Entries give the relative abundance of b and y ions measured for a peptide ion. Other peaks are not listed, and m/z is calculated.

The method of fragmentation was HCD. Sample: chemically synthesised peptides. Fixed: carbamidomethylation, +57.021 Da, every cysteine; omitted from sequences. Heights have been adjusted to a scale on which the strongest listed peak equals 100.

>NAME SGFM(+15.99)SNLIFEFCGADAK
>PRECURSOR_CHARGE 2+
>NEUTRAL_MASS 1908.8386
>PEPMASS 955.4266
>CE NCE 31
  '145.06': 1 "b2"
  '147.11': 5 "y1"
  '218.15': 13 "y2"
  '292.13': 32 "b3"
  '333.18': 13 "y3"
  '404.21': 4 "y4"
  '439.16': 19 "b4"
  '461.24': 24 "y5"
  '526.20': 3 "b5"
  '621.27': 29 "y6"
  '640.24': 7 "b6"
  '753.32': 21 "b7"
  '768.33': 39 "y7"
  '866.41': 5 "b8"
  '897.38': 30 "y8"
  '1044.45': 100 "y9"
  '1157.53': 53 "y10"
  '1270.61': 19 "y11"
  '1384.66': 8 "y12"
  '1471.69': 11 "y13"

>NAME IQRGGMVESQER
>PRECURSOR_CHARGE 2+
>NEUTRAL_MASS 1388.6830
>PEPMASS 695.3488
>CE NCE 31
  '175.12': 100 "y1"
  '242.15': 13 "b2"
  '398.25': 31 "b3"
  '512.29': 9 "b5"
  '519.25': 82 "y4"
  '574.78': 32 "y10^2+"
  '638.81': 10 "y11^2+"
  '643.33': 10 "b6"
  '648.29': 26 "y5"
  '742.40': 10 "b7"
  '747.36': 27 "y6"
  '871.45': 100 "b8"
  '992.45': 98 "y9"
  '1086.54': 11 "b10"
  '1215.58': 73 "b11"

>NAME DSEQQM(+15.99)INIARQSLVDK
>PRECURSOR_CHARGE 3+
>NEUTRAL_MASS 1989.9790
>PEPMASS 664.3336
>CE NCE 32
  '147.11': 46 "y1"
  '203.07': 43 "b2"
  '262.14': 69 "y2"
  '332.11': 18 "b3"
  '361.21': 25 "y3"
  '423.25': 12 "y7^2+"
  '458.76': 27 "y8^2+"
  '460.17': 13 "b4"
  '474.29': 5 "y4"
  '515.31': 22 "y9^2+"
  '561.32': 3 "y5"
  '572.33': 92 "y10^2+"
  '588.23': 5 "b5"
  '628.87': 78 "y11^2+"
  '702.39': 100 "y12^2+"
  '766.42': 87 "y13^2+"
  '815.90': 11 "b14^2+"
  '830.45': 69 "y14^2+"
  '894.97': 26 "y15^2+"
  '916.52': 14 "y8"
  '1143.65': 14 "y10"

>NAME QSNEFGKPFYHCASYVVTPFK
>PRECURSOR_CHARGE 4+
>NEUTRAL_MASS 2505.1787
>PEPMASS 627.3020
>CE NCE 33
  '147.11': 23 "y1"
  '216.10': 7 "b2"
  '294.18': 20 "y2"
  '391.23': 100 "y3"
  '492.28': 46 "y4"
  '591.35': 38 "y5"
  '654.82': 5 "y11^2+"
  '690.42': 17 "y6"
  '736.36': 3 "y12^2+"
  '748.32': 2 "b12^2+"
  '793.38': 3 "y20^3+"
  '853.48': 9 "y7"
  '858.42': 20 "y14^2+"
  '908.89': 3 "b15^2+"
  '922.46': 3 "y15^2+"
  '940.51': 12 "y8"
  '950.97': 3 "y16^2+"
  '1011.55': 9 "y9"
  '1024.51': 3 "y17^2+"
  '1171.58': 8 "y10"
  '1308.64': 2 "y11"

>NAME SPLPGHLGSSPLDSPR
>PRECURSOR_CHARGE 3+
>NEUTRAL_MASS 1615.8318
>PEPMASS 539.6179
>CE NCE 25
  '175.12': 11 "y1"
  '185.09': 37 "b2"
  '272.17': 3 "y2"
  '298.18': 28 "b3"
  '342.69': 41 "y6^2+"
  '359.20': 15 "y3"
  '380.21': 5 "b8^2+"
  '386.20': 5 "y7^2+"
  '423.73': 3 "b9^2+"
  '467.24': 7 "b10^2+"
  '474.23': 20 "y4"
  '515.77': 3 "b11^2+"
  '583.30': 10 "y11^2+"
  '587.31': 11 "y5"
  '589.31': 6 "b6"
  '660.34': 100 "y13^2+"
  '684.37': 24 "y6"
  '716.88': 28 "y14^2+"
  '765.41': 5 "y15^2+"
  '771.40': 4 "y7"
  '858.43': 4 "y8"
  '915.45': 20 "y9"
  '933.48': 5 "b10"
  '1028.54': 6 "y10"

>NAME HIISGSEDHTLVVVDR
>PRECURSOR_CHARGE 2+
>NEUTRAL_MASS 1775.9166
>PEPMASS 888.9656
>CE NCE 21
  '175.12': 31 "y1"
  '251.15': 88 "b2"
  '364.23': 32 "b3"
  '389.21': 19 "y3"
  '451.27': 16 "b4"
  '488.28': 21 "y4"
  '763.89': 82 "y14^2+"
  '820.44': 37 "y15^2+"
  '839.39': 24 "b8"
  '938.54': 23 "y8"
  '1289.65': 27 "b12"
  '1326.66': 13 "y12"
  '1413.70': 53 "y13"
  '1487.79': 15 "b14"
  '1526.78': 100 "y14"
  '1602.81': 42 "b15"

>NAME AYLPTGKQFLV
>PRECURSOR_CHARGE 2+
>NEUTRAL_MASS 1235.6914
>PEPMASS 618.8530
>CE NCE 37
  '118.09': 13 "y1"
  '231.17': 9 "y2"
  '235.11': 100 "b2"
  '348.19': 5 "b3"
  '445.26': 7 "y8^2+"
  '691.41': 6 "y6"
  '792.46': 10 "y7"
  '859.47': 7 "b8"
  '889.51': 26 "y8"
  '1002.60': 7 "y9"
  '1006.54': 4 "b9"

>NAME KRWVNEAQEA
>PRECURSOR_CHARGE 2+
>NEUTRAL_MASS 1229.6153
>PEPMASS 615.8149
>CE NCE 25
  '219.10': 9 "y2"
  '285.20': 3 "b2"
  '347.16': 9 "y3"
  '418.19': 4 "y4"
  '442.74': 7 "b7^2+"
  '471.28': 2 "b3"
  '506.77': 44 "b8^2+"
  '570.35': 10 "b4"
  '571.29': 100 "b9^2+"
  '661.28': 3 "y6"
  '684.39': 3 "b5"
  '813.44': 13 "b6"
  '884.47': 24 "b7"
  '946.43': 3 "y8"
  '1012.53': 31 "b8"
  '1102.53': 3 "y9"

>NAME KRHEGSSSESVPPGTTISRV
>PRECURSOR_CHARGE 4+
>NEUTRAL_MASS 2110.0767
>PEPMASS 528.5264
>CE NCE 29
  '118.09': 12 "y1"
  '237.66': 1 "y4^2+"
  '288.18': 1 "y5^2+"
  '361.22': 6 "y3"
  '362.50': 1 "b10^3+"
  '391.70': 1 "b7^2+"
  '415.74': 10 "y8^2+"
  '435.21': 3 "b8^2+"
  '464.27': 100 "y9^2+"
  '474.30': 6 "y4"
  '499.74': 8 "b9^2+"
  '543.25': 42 "b10^2+"
  '575.35': 7 "y5"
  '592.79': 88 "b11^2+"
  '641.31': 4 "b12^2+"
  '718.35': 4 "b14^2+"
  '733.42': 10 "y7"
  '830.47': 24 "y8"
  '927.53': 4 "y9"
  '1085.50': 2 "b10"
  '1184.57': 2 "b11"

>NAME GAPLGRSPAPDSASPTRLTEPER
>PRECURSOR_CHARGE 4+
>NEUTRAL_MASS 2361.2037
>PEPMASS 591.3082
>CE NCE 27
  '129.07': 5 "b2"
  '175.12': 3 "y1"
  '226.12': 12 "b3"
  '320.18': 1 "b7^2+"
  '339.20': 4 "b4"
  '366.87': 1 "y9^3+"
  '368.71': 10 "b8^2+"
  '395.88': 1 "y10^3+"
  '396.22': 1 "b5"
  '401.21': 5 "y3"
  '404.23': 15 "b9^2+"
  '452.75': 2 "b10^2+"
  '510.27': 2 "b11^2+"
  '519.26': 100 "y14^3+"
  '542.94': 1 "y15^3+"
  '549.80': 12 "y9^2+"
  '552.33': 1 "b6"
  '553.78': 3 "b12^2+"
  '575.29': 2 "y16^3+"
  '589.30': 1 "b13^2+"
  '593.31': 16 "y10^2+"
  '628.83': 10 "y11^2+"
  '639.36': 3 "b7"
  '656.34': 4 "y18^3+"
  '672.35': 30 "y12^2+"
  '675.34': 90 "y19^3+"
  '681.34': 1 "b15^2+"
  '713.04': 36 "y20^3+"
  '729.86': 26 "y13^2+"
  '736.41': 7 "b8"
  '744.39': 2 "y6"
  '745.39': 27 "y21^3+"
  '778.39': 59 "y14^2+"
  '807.45': 34 "b9"
  '813.91': 2 "y15^2+"

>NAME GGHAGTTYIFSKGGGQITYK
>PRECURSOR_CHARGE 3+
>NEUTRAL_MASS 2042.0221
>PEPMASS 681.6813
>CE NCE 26
  '147.11': 42 "y1"
  '252.11': 89 "b3"
  '310.18': 9 "y2"
  '323.15': 37 "b4"
  '373.17': 12 "b8^2+"
  '380.17': 9 "b5"
  '411.22': 14 "y3"
  '476.27': 13 "y9^2+"
  '519.78': 9 "y10^2+"
  '593.32': 13 "y11^2+"
  '745.33': 27 "b8"
  '816.91': 11 "b17^2+"
  '823.43': 93 "y8"
  '858.41': 43 "b9"
  '860.95': 100 "y16^2+"
  '896.47': 95 "y17^2+"
  '948.97': 59 "b19^2+"
  '1005.48': 29 "b10"
  '1185.63': 14 "y11"

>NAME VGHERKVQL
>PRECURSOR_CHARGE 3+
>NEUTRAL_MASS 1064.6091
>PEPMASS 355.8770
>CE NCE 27
  '132.10': 7 "y1"
  '157.10': 3 "b2"
  '260.16': 4 "y2"
  '354.20': 10 "b6^2+"
  '455.27': 21 "y7^2+"
  '467.76': 3 "b8^2+"
  '483.78': 100 "y8^2+"
  '643.42': 5 "y5"
  '707.39': 12 "b6"
  '772.47': 13 "y6"